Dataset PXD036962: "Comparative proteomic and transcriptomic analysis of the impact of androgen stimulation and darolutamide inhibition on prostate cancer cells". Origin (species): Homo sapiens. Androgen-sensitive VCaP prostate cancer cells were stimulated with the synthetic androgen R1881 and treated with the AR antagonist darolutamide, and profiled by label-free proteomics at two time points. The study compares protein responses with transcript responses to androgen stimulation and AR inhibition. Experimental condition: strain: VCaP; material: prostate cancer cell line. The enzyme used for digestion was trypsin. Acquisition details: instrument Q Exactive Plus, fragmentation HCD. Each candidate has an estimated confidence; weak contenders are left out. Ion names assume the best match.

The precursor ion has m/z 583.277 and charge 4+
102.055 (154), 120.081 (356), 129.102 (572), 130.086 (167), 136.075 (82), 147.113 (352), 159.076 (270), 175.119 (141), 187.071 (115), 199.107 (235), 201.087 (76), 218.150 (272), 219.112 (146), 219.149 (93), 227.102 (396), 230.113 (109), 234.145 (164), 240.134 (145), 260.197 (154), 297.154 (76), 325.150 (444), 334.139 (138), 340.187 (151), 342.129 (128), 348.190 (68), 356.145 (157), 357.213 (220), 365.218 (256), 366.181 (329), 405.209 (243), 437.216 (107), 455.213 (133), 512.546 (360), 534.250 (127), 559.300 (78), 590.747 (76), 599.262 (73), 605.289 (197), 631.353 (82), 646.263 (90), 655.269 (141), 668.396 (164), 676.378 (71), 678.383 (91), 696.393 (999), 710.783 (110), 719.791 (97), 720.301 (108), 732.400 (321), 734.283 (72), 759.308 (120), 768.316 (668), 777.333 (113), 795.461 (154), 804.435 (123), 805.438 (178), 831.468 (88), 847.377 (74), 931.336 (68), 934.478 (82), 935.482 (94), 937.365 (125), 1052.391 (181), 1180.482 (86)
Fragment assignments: y1 147.113 | y2 234.145 | y3 348.190 | y4 405.209 | y5 534.250 | y6 605.289 | y8 777.333 | y9 937.365 | y10 1052.391 | y11 1180.482 | y11^2 590.747 | y12^2 655.269 | y13^2 719.791 | y14^2 768.316 | y14^3 512.546 | b3 357.213 | b6 696.393 | b7 795.461 | y1-18 129.102 | y1-17 130.086 | y12-18^2 646.263 | y13-18^2 710.783 | y14-18^2 759.308 | b3-17 340.187 | b6-18 678.383 | a6 668.396 | internal-DA-28 159.076 | internal-DA 187.071 | internal-PE-28 199.107 | internal-AE 201.087 | internal-PE 227.102 | internal-DPE 342.129 | internal-PEE 356.145 | internal-LDPE 455.213 | internal-PEEKD 599.262 | imm(E) 102.055
Best match: KLDPEIVPEEKDC[+57.0215]GDAEGNSK - 0.99
Formula: C96H156N26O39S
Calculated mass: 2329.0744 Da
Backbone bonds with an ion: 15 of 20
From protein: mRNA cap guanine-N(7) methyltransferase (RNMT, O43148)
Protein's organism: Homo sapiens
Precursor neutral mass: 2329.079 Da
Order not shown by the fragments: K1-D3, P4-I6, G14-D15